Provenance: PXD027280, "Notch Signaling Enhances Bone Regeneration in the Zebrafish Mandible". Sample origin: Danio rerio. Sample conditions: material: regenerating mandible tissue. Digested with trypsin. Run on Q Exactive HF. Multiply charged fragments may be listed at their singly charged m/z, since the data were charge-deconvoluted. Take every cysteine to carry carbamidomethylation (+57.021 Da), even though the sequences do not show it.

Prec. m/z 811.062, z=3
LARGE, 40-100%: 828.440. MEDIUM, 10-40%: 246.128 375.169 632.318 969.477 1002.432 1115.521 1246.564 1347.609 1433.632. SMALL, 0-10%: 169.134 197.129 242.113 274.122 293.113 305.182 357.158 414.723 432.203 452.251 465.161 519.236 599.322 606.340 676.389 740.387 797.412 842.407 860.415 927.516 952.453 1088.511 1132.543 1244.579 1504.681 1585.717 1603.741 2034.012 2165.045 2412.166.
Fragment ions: 432.20 (y3 +PCR) | 519.24 (y4 +S) | 632.32 (y5 +L) | 828.44 (y7 +PV) | 414.72 (y7 2+) | 927.52 (y8 +V) | 606.34 (b6) | 969.48 (b9 +SFE) | 1132.54 (b10 +Y) | 1433.63 (b13 +EGD) | 1504.68 (b14 +A) | 1603.74 (b15 +V) | 952.45 (b9-NH3) | 1115.52 (b10-NH3) | 1585.72 (b15-H2O) | 169.13 (int. VP-CO) | 197.13 (int. VP) | 293.11 (int. EY) | 465.16 (int. YEGD)
Sequence: QHLGGISFEYEGDAVPVLSPCR (90%)
Modified residues: only the fixed ones; Chemical formula: C107H163N29O34S; Theoretical neutral mass: 2430.1638 Da; Bond coverage: 9 of 21; Source protein: Mitochondrial-processing peptidase subunit beta (uqcrc1, Q6PBH6); Position in protein: 242-263